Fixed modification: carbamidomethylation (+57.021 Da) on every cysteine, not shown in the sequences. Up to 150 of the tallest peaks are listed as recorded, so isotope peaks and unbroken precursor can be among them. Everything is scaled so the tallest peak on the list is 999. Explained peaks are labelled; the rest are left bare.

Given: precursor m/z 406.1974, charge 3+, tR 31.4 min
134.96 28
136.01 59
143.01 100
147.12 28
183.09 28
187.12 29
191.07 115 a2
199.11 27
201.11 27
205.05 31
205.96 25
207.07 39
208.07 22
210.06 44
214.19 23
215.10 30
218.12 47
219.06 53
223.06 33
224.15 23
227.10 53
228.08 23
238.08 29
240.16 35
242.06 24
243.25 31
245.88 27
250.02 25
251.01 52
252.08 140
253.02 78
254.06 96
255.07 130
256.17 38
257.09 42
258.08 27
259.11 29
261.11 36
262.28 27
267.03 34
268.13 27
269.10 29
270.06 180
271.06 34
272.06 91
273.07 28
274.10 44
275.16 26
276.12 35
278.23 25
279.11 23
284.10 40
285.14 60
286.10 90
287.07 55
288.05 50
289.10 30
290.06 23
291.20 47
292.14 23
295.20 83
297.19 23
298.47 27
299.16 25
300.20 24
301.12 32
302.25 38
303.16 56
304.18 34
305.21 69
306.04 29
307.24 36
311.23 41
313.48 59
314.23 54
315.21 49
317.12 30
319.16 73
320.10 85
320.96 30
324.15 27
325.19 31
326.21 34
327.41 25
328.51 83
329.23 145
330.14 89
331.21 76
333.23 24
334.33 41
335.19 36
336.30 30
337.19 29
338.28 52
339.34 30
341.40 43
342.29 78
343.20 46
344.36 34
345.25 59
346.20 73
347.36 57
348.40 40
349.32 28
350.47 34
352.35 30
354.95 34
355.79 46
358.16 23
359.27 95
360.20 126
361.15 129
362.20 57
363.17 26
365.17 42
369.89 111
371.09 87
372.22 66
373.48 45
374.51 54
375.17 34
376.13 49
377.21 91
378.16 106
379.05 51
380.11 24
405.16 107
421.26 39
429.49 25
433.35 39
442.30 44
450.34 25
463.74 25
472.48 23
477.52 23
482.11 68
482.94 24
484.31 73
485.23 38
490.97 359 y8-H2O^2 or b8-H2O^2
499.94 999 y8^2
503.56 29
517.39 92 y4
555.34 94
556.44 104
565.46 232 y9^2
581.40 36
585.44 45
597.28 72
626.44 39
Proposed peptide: SMDHTQWLAK - 95%
Mass error: -0.2 ppm
Cleavages seen: 3 of 9
Neutral mass: 1215.570 Da
Order not shown by the fragments: D3-Q6, W7-K10

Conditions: Biological source: Trypanosoma cruzi Dm28c. The digesting enzyme was trypsin. Measurements were performed with LTQ Orbitrap XL ETD as the instrument. Fragment m/z values are accurate only to about 0.5.